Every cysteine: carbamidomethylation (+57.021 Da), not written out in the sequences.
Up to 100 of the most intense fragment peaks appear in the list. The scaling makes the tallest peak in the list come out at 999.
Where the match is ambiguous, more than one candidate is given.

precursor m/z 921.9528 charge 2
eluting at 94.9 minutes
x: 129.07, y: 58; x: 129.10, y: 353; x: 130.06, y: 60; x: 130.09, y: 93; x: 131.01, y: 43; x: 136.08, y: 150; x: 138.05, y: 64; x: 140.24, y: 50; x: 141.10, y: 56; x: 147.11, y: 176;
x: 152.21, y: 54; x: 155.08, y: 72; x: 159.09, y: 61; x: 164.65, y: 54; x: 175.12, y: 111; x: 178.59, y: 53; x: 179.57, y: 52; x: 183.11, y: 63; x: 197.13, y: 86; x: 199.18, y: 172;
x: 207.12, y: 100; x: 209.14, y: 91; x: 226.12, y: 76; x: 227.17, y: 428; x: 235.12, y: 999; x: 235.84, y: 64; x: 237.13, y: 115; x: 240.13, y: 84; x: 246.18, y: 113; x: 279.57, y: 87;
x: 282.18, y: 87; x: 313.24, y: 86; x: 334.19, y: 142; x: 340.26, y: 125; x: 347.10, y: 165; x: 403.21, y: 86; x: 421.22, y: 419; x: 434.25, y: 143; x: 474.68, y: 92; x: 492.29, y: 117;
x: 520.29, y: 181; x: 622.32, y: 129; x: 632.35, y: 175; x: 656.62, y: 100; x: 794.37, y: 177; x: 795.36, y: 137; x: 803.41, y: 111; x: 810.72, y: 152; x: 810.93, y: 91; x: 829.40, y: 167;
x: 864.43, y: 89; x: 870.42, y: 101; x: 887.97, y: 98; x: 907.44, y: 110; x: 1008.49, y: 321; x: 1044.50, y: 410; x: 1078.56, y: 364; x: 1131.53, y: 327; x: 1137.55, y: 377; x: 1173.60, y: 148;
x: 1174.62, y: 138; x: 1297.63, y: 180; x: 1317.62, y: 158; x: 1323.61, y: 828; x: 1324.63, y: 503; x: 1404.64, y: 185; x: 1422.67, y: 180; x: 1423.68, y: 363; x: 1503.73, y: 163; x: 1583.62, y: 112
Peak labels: 1323.61 y11; 421.22 b4; 1137.55 y10; 129.10 y1-18; 1008.49 y9; 520.29 b5; 1422.67 y12; 794.37 y7; 147.11 y1; 1317.62 b12-18; 334.19 int PHV; 622.32 y5; 492.29 a5; 246.18 y2; 907.44 y8; 130.09 y1-17; 403.21 b4-18; 159.09 imm(W)
Suggested sequence: VSPHVWETLGDNDFVK
Match probability: 99%
Could also be: none found
Molecular formula: C84H123N21O26
Theoretical neutral mass: 1841.8948 Da
Share of listed intensity explained: 33%
Cleavages seen: 9 of 15
From protein: phosphoenolpyruvate carboxykinase (GTP) (MEDL_62354, A0A8S3UX75)
Precursor neutral mass: 1841.891 Da

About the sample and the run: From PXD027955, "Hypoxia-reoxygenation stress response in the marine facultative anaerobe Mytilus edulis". Origin (species): Mytilus edulis. Experimental condition: material: digestive gland mitochondria; extract: phosphoprotein enrichment; treatment: hypoxia-reoxygenation (10 min anoxia, 15 min reoxygenation). The proteins had been digested by trypsin. Recorded on Q Exactive.